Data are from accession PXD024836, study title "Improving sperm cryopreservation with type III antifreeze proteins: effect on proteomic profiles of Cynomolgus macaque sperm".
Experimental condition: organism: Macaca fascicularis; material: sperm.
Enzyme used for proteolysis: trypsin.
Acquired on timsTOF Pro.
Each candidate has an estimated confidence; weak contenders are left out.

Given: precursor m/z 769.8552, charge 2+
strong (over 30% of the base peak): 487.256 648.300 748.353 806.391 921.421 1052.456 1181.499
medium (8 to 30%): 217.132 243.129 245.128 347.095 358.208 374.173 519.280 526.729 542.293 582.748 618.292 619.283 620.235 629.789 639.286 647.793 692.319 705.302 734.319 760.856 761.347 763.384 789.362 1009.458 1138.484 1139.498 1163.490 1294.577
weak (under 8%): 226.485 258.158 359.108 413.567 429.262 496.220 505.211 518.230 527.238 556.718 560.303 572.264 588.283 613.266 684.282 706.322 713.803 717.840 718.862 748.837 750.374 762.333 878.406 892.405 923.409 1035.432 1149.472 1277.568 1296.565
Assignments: y4 519.28, y7 806.39, y8 921.42, y9 1052.46, y9++ 526.73, y10 1181.50, y11 1294.58, y11++ 647.79, b2 245.13, b3 358.21, b4 487.26, b5 618.29, y7-NH3 789.36, y9-NH3 1035.43, y10-H2O 1163.49, y10-NH3++ 582.75, y11-NH3 1277.57, y11-NH3++ 639.29, a2 217.13, prec-H2O++ 760.86, prec-NH3++ 761.35, MIE internal 374.17, MIEM internal 505.21
Best hit: LMIEMDGTENK[Carbamyl]SK
Reliability: favoured